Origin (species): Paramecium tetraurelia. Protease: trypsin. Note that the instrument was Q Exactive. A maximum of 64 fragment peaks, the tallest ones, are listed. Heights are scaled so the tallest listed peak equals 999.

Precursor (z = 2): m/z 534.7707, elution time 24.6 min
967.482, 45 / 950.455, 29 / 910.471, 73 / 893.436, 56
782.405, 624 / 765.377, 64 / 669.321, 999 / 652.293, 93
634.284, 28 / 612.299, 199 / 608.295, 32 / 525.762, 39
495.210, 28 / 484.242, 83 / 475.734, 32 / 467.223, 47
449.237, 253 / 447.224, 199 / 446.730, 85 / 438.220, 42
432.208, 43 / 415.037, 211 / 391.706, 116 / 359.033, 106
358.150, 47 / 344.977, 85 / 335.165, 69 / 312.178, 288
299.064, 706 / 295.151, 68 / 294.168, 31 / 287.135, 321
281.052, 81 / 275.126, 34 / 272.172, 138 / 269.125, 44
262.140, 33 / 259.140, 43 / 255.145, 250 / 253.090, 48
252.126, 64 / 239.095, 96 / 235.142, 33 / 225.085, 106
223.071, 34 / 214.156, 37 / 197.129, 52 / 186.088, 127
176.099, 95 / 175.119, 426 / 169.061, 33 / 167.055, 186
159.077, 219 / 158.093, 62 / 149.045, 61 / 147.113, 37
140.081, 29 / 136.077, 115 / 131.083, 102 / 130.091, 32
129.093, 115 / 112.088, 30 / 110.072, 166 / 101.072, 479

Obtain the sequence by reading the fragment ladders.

Precursor at m/z 534.7707 and 2+, hence neutral mass 1067.527 Da.

y series (read from the C-terminus; start 19.018, water plus a proton):
y1 175.119: +156.101 = R
y2 312.178: +137.059 = H
y3 449.237: +137.059 = H
y4 612.299: +163.062 = Y
y5 669.321: +57.022 = G
y6 782.405: +113.084 = L/I
y7 910.471: +128.066 = Q
y8 967.482: +57.011 = G
What remains between the final y ion and the whole peptide (MH+)? 101.05 = T

b series, N-terminal end first, starting from the mass of a proton (1.007):
b2 159.077: +158.070 = perhaps A + S, or G + T (order unknown)
b3 287.135: +128.058 = Q

Peptide match TGQLGYHHR; calc. mass 1067.526 Da. Note that the steps do not separate L from I.

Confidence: 0.99
Peak identities:
669.321  y5
782.405  y6
101.072  imm Q
175.119  y1
287.135  b3
312.178  y2
449.237  y3
159.077  b2
447.224  y7-NH3(2+)
612.299  y4
110.072  imm H
186.088  GQ internal
391.706  y6(2+)
136.077  imm Y
131.083  a2
652.293  y5-NH3
484.242  y8(2+)
910.471  y7
335.165  y5(2+)
295.151  y2-NH3
765.377  y6-NH3
158.093  y1-NH3
893.436  y7-NH3
358.150  GYH internal
967.482  y8
269.125  b3-H2O
432.208  y3-NH3
259.140  a3
525.762  p-H2O(2+)
275.126  HH internal
475.734  y8-NH3(2+)
294.168  y2-H2O
112.088  imm R-NH3
950.455  y8-NH3
495.210  GYHH internal